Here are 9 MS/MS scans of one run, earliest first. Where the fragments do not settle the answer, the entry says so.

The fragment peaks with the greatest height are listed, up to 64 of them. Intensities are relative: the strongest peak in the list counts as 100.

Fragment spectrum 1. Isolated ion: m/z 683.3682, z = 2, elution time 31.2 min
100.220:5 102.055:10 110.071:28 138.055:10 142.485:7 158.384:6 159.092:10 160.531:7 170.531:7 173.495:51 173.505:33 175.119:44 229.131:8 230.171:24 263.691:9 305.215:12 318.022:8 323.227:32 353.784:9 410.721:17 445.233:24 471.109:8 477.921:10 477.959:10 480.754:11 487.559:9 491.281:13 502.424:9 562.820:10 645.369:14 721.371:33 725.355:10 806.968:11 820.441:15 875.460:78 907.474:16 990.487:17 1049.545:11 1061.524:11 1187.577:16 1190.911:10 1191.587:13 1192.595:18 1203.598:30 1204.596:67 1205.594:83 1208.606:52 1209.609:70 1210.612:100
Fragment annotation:
y9+: 875.460
y1+: 175.119
b4+: 721.371
y10+: 990.487
b6+: 907.474
b5+: 820.441
y7+: 645.369
b2+: 491.281
cleaved tag: 305.215
b8+: 1049.545
immonium E: 102.055
y2-NH3+: 229.131
Peptide matches:
- [+304.2071]-ADTEVSAAAAR (0.99)
Modifications: a TMTpro tag on the N-terminus
Formula: C50[13C]7H97N15[15N]2O21
Mass error: -0.1 ppm
Cleavages seen: 7 of 10
Species: Mus musculus
Stretches of unproven order: T3-E4

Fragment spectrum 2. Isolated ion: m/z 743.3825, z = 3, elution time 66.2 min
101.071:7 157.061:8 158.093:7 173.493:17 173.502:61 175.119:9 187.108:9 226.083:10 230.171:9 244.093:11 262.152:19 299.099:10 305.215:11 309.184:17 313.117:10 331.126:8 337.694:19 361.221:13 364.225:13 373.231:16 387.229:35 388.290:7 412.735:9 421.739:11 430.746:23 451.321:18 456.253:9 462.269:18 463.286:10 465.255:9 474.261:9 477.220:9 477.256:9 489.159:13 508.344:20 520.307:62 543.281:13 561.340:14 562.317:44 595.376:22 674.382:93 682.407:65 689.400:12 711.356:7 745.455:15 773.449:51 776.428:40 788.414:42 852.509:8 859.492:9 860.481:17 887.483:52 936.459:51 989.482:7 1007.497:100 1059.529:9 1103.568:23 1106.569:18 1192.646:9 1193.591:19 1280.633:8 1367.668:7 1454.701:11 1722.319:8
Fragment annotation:
y9+: 1007.497
b5+: 674.382
b3+: 520.307
b6+: 773.449
y8+: 936.459
y7+: 776.428
b10-H2O+: 1103.568
y2+: 262.152
y11+: 1193.591
y4+: 462.269
y10+: 1106.569
b7+: 860.481
a6+: 745.455
y5+: 561.340
y3+: 361.221
y6+: 689.400
cleaved tag: 305.215
y14+: 1454.701
b2+: 463.286
internal VS: 187.108
y1+: 175.119
y12+: 1280.633
y13+: 1367.668
y9-H2O+: 989.482
y1-NH3+: 158.093
immonium Q: 101.071
Peptide matches:
- [+304.2071]-GTGPGVSSSSVAC[+57.0215]SQVTVSR as its M+1 isotope (0.99)
Modifications: a TMTpro tag on the N-terminus and carbamidomethylation on C13
Formula: C84[13C]7H156N26[15N]2O34S
Cleavages seen: 17 of 19
Species: Mus musculus
Stretches of unproven order: G1-T2, P4-G5

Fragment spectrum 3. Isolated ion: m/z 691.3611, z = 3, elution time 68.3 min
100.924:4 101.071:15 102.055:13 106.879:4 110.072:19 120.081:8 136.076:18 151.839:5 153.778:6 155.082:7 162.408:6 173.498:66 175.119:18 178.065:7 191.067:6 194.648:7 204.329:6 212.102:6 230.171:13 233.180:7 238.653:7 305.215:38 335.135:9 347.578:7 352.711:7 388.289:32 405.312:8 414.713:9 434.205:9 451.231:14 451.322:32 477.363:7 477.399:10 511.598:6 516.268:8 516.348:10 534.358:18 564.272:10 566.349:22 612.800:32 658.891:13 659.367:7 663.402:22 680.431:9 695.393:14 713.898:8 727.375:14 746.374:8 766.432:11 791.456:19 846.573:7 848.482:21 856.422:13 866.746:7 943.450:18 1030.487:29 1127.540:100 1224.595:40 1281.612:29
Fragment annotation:
y9+: 1127.540
y10+: 1224.595
cleaved tag: 305.215
y10++: 612.800
y8+: 1030.487
y11+: 1281.612
b3+: 663.402
b5+: 848.482
b4+: 791.456
b2+: 534.358
y1+: 175.119
y7+: 943.450
immonium Y: 136.076
immonium Q: 101.071
y3+: 451.231
y5+: 727.375
y6+: 856.422
immonium E: 102.055
y9++: 564.272
b2-H2O+: 516.348
y3-NH3+: 434.205
immonium F: 120.081
a1+: 405.312
b11-NH3++: 746.374
internal GP: 155.082
Peptide matches:
- K[+304.2071]TEQGPPSSEYIFER (0.85)
- [+304.2071]-KTEQGPPSSEYIFER (0.10)
The peaks do not settle the modification site.
Modifications: a TMTpro tag on K1
Formula: C86[13C]7H143N21[15N]2O30
Mass error: +3.3 ppm
Cleavages seen: 11 of 14
Species: Mus musculus
Stretches of unproven order: K1-T2, Y11-I12, F13-E14

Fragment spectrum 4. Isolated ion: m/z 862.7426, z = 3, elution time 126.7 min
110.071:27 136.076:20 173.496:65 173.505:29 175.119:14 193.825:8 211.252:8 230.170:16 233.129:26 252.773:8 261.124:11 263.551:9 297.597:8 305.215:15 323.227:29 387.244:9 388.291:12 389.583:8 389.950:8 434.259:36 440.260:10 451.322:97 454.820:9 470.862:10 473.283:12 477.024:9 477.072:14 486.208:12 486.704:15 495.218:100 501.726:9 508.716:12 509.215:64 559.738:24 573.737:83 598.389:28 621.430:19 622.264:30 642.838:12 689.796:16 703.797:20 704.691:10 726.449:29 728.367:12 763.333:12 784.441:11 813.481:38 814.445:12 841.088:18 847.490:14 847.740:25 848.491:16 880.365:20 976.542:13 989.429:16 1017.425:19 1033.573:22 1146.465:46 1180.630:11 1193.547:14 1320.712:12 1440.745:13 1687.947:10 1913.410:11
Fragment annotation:
y1+: 451.322
b7++: 573.737
b6++: 509.215
b7+: 1146.465
y5+: 813.481
b8++: 622.264
y4+: 726.449
y2+: 598.389
immonium H: 110.071
internal PY-CO: 233.129
y7+: 1033.573
b9++: 703.797
b5+: 880.365
immonium Y: 136.076
b6+: 1017.425
a6+: 989.429
cleaved tag: 305.215
y10+: 1440.745
y6+: 976.542
y8+: 1180.630
internal PY: 261.124
Peptide matches:
- [+304.2071]-C[+57.0215]AC[+57.0215]SN[-17.0265]HEPYFGYSGAFK[+304.2071] (0.70)

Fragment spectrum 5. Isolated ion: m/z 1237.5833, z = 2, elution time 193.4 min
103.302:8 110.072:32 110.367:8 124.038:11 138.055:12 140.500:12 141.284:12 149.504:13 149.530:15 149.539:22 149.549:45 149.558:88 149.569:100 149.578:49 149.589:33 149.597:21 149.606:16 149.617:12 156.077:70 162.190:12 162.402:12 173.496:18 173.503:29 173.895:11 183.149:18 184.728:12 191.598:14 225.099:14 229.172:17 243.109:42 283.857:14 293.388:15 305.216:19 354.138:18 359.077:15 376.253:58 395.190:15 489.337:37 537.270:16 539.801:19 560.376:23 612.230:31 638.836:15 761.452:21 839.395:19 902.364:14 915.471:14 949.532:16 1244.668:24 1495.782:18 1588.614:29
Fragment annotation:
y1+: 156.077
b1+: 376.253
y2+: 243.109
b2+: 489.337
immonium H: 110.072
y5-NH3+: 612.230
b3+: 560.376
b5+: 761.452
y7+: 839.395
cleaved tag: 305.216
y3-H2O+: 354.138
b7+: 949.532
y2-H2O+: 225.099
Peptide matches:
- [+304.2071]-ALASNTSFFSGC[+57.0215]SPIQEESH as its M+1 isotope (0.90)
Modifications: a TMTpro tag on the N-terminus and carbamidomethylation on C12
Formula: C100[13C]7H162N26[15N]2O37S
Cleavages seen: 8 of 19
Species: Mus musculus
Stretches of unproven order: S4-N5, T6-S7, F8-S13, P14-E18

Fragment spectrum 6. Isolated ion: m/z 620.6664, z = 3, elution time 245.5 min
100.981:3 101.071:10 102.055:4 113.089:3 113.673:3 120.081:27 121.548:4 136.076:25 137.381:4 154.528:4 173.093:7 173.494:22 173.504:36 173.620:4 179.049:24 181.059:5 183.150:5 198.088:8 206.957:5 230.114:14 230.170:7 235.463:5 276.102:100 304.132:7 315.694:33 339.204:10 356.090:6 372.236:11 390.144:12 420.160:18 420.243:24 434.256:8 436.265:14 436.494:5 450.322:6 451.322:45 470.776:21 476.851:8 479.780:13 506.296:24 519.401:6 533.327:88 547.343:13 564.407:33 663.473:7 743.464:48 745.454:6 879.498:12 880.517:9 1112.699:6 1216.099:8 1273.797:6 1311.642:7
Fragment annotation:
y2+: 276.102
b2+: 533.327
b4+: 743.464
y1+: 179.049
b1+: 420.243
internal SAA: 230.114
y3+: 390.144
internal PLQ: 339.204
immonium Q: 101.071
Peptide matches:
- [+304.2071]-DIPLQSAATLGVNPC[+57.0215] (0.90)
Modifications: a TMTpro tag on the N-terminus and carbamidomethylation on C15
Formula: C74[13C]7H135N19[15N]2O26S
Mass error: -0.5 ppm
Cleavages seen: 6 of 14
Species: Mus musculus
Termini: one end was not made by the enzyme
Stretches of unproven order: P3-L4, Q5-V12

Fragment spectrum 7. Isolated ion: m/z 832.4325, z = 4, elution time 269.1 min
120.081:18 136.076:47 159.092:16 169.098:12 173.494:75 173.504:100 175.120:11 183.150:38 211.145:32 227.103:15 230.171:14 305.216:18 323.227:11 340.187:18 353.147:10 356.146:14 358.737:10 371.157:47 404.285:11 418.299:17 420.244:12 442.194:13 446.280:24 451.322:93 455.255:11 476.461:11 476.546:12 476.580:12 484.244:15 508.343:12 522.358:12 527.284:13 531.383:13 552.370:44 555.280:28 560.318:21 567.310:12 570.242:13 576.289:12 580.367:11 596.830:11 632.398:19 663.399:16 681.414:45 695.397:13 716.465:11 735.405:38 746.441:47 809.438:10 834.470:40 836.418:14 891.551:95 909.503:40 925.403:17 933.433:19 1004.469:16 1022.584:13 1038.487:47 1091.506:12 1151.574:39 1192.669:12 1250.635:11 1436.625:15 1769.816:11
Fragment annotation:
y5+: 891.551
y1+: 451.322
b10+: 1038.487
internal PASD: 371.157
y3+: 681.414
y2+: 552.370
b11+: 1151.574
internal PASDLA: 555.280
y5++: 446.280
b18++: 933.433
internal PLE: 340.187
cleaved tag: 305.216
b9+: 925.403
y3-H2O+: 663.399
internal PASDL: 484.244
y20-H2O++: 1192.669
b11++: 576.289
b12+: 1250.635
Peptide matches:
- NADLHSGTELIVDNSMAPASDLALPLETK[+304.2071] (0.90)
Modifications: a TMTpro tag on K29
Formula: C137[13C]7H237N35[15N]2O50S
Mass error: -0.8 ppm
Cleavages seen: 9 of 28
Species: Mus musculus
Stretches of unproven order: N1-E9, D13-P18, A19-L24, P25-L26

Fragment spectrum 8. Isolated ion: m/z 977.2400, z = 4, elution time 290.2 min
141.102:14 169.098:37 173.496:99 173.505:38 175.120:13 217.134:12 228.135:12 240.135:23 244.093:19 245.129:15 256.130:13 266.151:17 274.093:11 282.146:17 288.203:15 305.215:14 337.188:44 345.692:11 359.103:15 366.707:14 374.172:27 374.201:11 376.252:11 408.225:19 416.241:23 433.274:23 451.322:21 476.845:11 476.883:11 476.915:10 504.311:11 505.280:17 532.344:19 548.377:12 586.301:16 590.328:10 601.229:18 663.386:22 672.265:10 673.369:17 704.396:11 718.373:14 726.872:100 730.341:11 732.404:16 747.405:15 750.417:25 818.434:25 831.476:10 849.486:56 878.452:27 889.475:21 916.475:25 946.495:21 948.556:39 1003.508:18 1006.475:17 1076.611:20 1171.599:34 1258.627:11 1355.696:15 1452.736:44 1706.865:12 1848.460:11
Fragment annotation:
y14++: 726.872
b5+: 849.486
y14+: 1452.736
b6+: 948.556
y11+: 1171.599
y8+: 916.475
b4+: 750.417
b1+: 433.274
b3+: 663.386
b7+: 1076.611
b2+: 532.344
y9+: 1003.508
internal PPS: 282.146
y11++: 586.301
b4-H2O+: 732.404
y2+: 288.203
y13+: 1355.696
cleaved tag: 305.215
y1+: 175.120
internal SPA: 256.130
internal AGV: 228.135
b13+: 1706.865
y12+: 1258.627
y6+: 704.396
b5-H2O+: 831.476
Peptide matches:
- [+304.2071]-QVMSVVQDEESGLP[+15.9949]FEAGVEPPSPASPDSVTELR as its M+2 isotope (0.99)
Modifications: a TMTpro tag on the N-terminus and oxidation on P14
Formula: C162[13C]7H268N40[15N]2O61S
Cleavages seen: 17 of 33
Species: Mus musculus
Stretches of unproven order: D8-L13, P14-E20, P24-A25, P27-D28, S29-E32

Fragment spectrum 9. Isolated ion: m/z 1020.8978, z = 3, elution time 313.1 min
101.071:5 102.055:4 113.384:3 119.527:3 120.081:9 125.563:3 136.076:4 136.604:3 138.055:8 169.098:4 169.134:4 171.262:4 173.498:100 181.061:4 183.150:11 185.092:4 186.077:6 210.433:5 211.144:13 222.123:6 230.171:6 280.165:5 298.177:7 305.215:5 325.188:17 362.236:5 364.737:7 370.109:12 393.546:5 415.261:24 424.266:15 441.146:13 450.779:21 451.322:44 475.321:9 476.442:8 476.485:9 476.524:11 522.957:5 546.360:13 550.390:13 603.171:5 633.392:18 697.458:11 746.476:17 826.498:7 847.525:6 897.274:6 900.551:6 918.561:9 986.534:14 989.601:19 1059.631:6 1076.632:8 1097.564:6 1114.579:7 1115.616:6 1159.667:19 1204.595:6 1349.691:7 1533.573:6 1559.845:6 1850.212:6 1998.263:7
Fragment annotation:
y1+: 451.322
b8+: 989.601
b10-H2O+: 1159.667
b4+: 633.392
internal PLN: 325.188
b5+: 746.476
y5+: 986.534
y2+: 550.390
b3+: 546.360
y3+: 697.458
b2+: 475.321
immonium F: 120.081
b7+: 918.561
b9+: 1076.632
y4+: 826.498
internal PLS: 298.177
b7-H2O+: 900.551
b6+: 847.525
y6-NH3+: 1097.564
cleaved tag: 305.215
b1+: 362.236
internal PLS-H2O: 280.165
immonium Q: 101.071
immonium E: 102.055
Peptide matches:
- [+304.2071]-GIASLTAASTPLNPLSFQC[+57.0215]EFVK[+304.2071] as its M+1 isotope (0.95)
Modifications: a TMTpro tag on the N-terminus, carbamidomethylation on C19 and a TMTpro tag on K23
Formula: C126[13C]14H225N29[15N]4O40S
Cleavages seen: 14 of 22
Species: Mus musculus
Stretches of unproven order: T10-Q18

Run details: This sample is of Mus musculus origin. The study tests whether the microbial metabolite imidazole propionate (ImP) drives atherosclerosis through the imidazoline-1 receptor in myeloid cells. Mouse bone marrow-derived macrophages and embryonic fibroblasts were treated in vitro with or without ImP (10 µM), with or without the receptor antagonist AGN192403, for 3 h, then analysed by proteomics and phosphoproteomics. The digesting enzyme was trypsin. Data were collected with HCD fragmentation on Orbitrap Fusion.